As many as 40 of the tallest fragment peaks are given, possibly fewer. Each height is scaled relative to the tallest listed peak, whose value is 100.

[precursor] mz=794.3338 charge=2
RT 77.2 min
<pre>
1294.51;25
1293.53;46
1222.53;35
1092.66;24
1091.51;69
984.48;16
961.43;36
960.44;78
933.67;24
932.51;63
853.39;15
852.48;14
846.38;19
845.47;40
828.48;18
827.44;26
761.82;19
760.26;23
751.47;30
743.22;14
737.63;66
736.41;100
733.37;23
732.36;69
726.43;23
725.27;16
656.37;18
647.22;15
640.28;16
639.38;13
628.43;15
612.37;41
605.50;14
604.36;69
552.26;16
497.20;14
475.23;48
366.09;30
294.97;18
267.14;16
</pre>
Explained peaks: y4 at 475.23, y5 +E at 604.36, y6 +Q at 732.36, y7 +L at 845.47, y8 +D at 960.44, y9 +M at 1091.51, y10 +M at 1222.53, y11 +A at 1293.53, y11(2+) at 647.22, b2 +YM at 294.97, b3 +A at 366.09, b4 +M at 497.20, b5 +M at 628.43, b6 +D at 743.22, b8 +LQ at 984.48, y7-H2O at 827.44, b6-H2O at 725.27, a2 at 267.14, y5 M+1 at 605.50, y6 M+1 at 733.37, y7 M+1 at 846.38, y8 M+1 at 961.43, y9 M+1 at 1092.66, y11 M+1 at 1294.51
Plausible peptides:
* YMAMMDLQEGNER: very strong, 99%
Theoretical neutral mass: 1586.6527 Da
Explained intensity: 61%
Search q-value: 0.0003

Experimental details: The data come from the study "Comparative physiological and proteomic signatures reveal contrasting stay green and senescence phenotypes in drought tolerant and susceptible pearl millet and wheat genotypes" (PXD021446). The study's record names Triticum aestivum and [Pennisetum] glaucum subsp. monodii. Sample details: extract: total protein, SDS-PAGE pre-fractionated, in-gel tryptic digest. Proteins were digested with trypsin. Spectra were acquired by CID fragmentation; the instrument was LTQ Orbitrap Elite. Fragment m/z values are accurate only to about 0.5.